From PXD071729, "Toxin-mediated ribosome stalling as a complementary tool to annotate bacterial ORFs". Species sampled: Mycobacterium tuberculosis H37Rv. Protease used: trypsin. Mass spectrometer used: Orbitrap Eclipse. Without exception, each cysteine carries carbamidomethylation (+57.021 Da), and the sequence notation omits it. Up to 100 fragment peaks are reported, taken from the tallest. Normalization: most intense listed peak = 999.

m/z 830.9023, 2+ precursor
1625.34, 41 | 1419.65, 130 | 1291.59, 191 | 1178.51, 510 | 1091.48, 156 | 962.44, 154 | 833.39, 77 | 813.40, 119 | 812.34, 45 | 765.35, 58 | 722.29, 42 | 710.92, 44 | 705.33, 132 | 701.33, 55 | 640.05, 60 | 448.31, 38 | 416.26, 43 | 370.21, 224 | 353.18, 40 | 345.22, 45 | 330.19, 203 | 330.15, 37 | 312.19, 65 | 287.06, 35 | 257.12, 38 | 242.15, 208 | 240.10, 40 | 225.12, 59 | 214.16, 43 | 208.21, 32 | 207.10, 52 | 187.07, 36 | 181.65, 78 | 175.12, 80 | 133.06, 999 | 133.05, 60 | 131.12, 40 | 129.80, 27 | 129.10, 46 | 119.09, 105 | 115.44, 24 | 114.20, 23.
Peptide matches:
1. IQQISEEQCEAAVR, near certain, 99%
Modifications: only the fixed ones | Calculated mass: 1659.7886 Da | Bond coverage: 10 of 13 | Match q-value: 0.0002 | Protein's organism: Mycobacterium tuberculosis | Precursor neutral mass: 1659.790 Da
Labelled peaks: y10 1178.51; b3 370.21; b2 242.15; y11 1291.59; y9 1091.48; y8 962.44; y6 705.33; y12 1419.65; y1 175.12; y7 833.39; b2-NH3 225.12; y13-H2O++ 765.35; y3 345.22; y4 416.26; a2 214.16; b3-NH3 353.18; QQ internal 257.12